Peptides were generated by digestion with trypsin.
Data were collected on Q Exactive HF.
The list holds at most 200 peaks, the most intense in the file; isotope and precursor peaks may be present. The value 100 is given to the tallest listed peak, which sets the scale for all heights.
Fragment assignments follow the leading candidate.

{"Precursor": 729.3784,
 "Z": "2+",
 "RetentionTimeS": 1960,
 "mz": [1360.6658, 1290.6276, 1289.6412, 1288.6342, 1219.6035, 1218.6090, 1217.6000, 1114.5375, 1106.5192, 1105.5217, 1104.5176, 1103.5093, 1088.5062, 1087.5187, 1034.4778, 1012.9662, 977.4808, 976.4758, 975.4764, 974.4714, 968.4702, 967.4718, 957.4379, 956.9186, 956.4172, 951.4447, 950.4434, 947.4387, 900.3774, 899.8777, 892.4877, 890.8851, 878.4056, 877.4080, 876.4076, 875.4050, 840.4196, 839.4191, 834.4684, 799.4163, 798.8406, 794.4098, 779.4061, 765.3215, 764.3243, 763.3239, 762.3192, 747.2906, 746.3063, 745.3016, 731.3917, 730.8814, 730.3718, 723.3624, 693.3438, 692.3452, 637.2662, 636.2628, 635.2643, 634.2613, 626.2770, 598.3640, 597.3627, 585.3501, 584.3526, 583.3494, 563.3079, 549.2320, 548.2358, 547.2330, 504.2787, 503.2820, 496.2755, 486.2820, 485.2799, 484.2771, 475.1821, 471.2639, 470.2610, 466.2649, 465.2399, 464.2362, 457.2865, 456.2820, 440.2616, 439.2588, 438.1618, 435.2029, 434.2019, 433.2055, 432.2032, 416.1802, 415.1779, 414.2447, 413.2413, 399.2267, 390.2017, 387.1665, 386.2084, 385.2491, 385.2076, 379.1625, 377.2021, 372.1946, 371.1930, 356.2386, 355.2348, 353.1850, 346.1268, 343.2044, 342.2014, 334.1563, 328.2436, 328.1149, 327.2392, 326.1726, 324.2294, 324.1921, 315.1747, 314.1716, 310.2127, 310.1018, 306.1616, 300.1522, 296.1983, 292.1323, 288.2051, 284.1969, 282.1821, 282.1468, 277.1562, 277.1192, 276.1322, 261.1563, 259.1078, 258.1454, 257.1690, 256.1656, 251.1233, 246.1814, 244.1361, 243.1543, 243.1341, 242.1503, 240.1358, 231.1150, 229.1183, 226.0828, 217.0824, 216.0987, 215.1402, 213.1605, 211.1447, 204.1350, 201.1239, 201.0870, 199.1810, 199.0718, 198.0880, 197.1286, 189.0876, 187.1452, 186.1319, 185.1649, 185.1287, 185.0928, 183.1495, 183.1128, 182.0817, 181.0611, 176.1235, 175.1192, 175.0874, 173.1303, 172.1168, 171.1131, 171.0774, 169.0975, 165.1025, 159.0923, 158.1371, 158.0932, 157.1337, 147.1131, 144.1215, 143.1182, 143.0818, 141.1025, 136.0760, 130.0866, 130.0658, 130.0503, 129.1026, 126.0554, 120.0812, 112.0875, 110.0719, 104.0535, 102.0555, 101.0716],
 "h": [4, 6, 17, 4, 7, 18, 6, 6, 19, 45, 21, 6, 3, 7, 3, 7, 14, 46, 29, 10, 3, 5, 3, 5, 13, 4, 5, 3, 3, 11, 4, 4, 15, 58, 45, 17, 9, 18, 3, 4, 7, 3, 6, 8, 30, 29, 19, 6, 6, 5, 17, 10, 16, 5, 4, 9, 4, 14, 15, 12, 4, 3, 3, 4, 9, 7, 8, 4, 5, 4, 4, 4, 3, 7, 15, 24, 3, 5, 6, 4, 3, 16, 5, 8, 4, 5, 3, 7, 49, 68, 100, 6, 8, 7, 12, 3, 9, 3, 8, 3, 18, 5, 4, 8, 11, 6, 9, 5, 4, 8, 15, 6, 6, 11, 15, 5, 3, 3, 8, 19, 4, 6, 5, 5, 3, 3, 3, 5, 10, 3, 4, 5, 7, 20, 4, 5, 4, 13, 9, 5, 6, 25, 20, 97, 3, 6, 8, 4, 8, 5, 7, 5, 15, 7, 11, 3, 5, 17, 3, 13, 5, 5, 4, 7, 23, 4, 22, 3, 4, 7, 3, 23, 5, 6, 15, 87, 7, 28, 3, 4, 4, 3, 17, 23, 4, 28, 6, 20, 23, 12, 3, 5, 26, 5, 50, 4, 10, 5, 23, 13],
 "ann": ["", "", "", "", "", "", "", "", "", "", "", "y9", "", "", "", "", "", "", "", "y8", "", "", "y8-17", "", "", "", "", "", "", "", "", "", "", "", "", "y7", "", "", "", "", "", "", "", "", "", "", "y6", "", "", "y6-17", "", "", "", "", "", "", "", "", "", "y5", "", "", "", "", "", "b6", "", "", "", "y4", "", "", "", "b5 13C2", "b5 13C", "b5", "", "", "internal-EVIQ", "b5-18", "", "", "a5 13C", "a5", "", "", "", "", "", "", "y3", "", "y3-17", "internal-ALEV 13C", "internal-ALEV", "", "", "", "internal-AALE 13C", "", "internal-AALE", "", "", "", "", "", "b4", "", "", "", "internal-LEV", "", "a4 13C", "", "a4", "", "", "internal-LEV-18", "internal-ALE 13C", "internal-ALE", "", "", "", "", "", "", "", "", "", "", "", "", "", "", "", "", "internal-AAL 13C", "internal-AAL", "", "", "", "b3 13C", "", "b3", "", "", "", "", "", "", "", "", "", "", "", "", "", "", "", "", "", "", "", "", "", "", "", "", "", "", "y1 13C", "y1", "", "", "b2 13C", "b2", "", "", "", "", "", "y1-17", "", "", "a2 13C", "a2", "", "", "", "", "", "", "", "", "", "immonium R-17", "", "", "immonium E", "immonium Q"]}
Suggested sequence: VAALEVIQSDPC[Carbamidomethyl]R
ID confidence: 99%
Mods: carbamidomethylation on C12; Calculated monoisotopic mass: 1456.7344 Da; Error: +5.4 ppm; Matched intensity: 31%; Protein: Apolipophorins (Q9U943); Location: 505-517; Residues whose order the peaks leave open: V1-A2, P11-C12